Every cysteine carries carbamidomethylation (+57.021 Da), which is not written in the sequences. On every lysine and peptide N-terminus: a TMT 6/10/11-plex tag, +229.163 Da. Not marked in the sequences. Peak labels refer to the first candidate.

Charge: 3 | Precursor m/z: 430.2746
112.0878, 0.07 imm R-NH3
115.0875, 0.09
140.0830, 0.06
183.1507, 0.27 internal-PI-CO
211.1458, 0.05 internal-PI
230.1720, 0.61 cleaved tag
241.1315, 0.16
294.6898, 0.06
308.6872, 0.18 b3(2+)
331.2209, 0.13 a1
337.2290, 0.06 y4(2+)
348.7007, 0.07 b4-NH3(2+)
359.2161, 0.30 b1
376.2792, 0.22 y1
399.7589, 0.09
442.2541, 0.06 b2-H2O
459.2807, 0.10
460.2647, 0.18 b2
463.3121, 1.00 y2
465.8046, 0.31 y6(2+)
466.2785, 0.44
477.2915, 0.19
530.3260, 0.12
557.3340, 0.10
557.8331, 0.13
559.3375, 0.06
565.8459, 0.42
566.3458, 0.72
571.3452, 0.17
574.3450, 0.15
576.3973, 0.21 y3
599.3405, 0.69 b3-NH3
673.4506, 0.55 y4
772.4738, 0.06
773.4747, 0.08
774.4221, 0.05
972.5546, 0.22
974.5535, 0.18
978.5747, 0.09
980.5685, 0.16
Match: ETRPISK
Confidence: fair, 70%
Other possibilities: ETRPLSK (speculative, 30%)
The I/L forms fit the peaks equally well.

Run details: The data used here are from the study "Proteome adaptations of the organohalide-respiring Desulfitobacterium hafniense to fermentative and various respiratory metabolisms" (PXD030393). Material from Desulfitobacterium hafniense DCB-2 was analysed. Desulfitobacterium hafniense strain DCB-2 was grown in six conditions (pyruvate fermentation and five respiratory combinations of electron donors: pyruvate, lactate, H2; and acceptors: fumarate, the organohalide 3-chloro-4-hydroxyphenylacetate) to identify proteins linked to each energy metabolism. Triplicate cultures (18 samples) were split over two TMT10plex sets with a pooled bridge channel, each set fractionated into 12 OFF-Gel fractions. The sample: strain: DCB-2; material: cells; extract: OFF-Gel peptide fraction; fraction: 12. Digest: trypsin. Acquisition: HCD on Orbitrap Fusion Lumos.